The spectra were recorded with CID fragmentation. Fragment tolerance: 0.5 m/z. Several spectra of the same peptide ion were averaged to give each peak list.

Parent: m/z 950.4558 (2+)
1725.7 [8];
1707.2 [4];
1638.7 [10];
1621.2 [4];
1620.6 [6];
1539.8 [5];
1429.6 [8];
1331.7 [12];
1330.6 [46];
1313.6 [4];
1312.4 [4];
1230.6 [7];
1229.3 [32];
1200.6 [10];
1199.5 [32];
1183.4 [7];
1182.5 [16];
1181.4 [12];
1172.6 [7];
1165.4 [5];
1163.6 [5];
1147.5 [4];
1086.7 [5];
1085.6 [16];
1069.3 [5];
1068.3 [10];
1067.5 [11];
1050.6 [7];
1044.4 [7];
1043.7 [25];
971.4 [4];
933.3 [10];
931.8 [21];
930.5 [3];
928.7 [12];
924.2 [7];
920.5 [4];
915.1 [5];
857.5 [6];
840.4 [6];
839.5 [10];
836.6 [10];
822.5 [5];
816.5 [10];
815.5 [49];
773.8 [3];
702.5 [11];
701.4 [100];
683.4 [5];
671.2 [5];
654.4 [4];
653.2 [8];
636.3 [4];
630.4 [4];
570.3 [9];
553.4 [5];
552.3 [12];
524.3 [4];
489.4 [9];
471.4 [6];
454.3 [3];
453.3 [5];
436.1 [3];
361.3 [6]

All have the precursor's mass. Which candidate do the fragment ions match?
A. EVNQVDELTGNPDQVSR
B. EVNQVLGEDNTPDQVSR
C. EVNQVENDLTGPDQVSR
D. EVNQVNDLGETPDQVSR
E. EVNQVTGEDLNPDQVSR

EVNQVTGEDLNPDQVSR (E).

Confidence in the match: very strong
Peak annotations:
  701.4 y6
  815.5 y7
  1330.6 y12
  1229.3 y11
  1199.5 b11
  1043.7 y9
  1085.6 b10
  1182.5 b11-NH3
  1181.4 b11-H2O
  552.3 b5-H2O
  1331.7 y12 M+1
  928.7 y8
  1067.5 b10-H2O
  702.5 y6 M+1
  816.5 y7 M+1
  1200.6 b11 M+1
  836.6 y15++
  1638.7 b15
  1068.3 b10-H2O M+1
  839.5 b8-H2O
  570.3 b5
  489.4 y4
  1725.7 b16
  653.2 b6-H2O
  1429.6 y13
  1172.6 y10
  1183.4 b11-NH3 M+1
  857.5 b8
  361.3 y3
  671.2 b6
  1086.7 b10 M+1
  453.3 b4-H2O
  683.4 y6-H2O